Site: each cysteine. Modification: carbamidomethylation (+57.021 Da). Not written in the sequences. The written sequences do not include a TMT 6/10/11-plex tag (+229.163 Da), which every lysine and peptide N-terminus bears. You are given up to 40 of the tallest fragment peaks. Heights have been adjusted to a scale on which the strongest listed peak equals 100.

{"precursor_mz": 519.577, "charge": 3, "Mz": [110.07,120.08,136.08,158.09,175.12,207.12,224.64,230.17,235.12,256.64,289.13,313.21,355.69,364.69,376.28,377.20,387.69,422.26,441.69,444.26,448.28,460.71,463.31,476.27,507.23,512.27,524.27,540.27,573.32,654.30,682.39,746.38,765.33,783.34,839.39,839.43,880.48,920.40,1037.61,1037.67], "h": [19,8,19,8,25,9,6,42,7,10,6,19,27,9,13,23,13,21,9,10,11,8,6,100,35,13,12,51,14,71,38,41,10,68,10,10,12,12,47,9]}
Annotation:
  175.12 y1
  507.23 y5
  654.30 y6
  783.34 y7
  920.40 y8
  460.71 y8 2+
  377.20 b1
  540.27 b2
  387.69 b4 2+
  158.09 y1-NH3
  289.13 y2-NH3
  765.33 y7-H2O
  476.27 b2-CH4SO
  573.32 b3-CH4SO
  839.43 b5-CH4SO
  512.27 a2
  207.12 internal PH-CO
  235.12 internal PH
  110.07 imm. H
  120.08 imm. F
  136.08 imm. Y
  230.17 tag ion
Candidates, best first:
* M(ox)YPHEFSGGMR - 0.99
Chemical formula: C65[13C]4H102N17[15N]O19S2; Matched intensity: 65%; Cleavages seen: 7 of 10; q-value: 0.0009

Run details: The digesting enzyme was trypsin. Acquired on Orbitrap Fusion Lumos.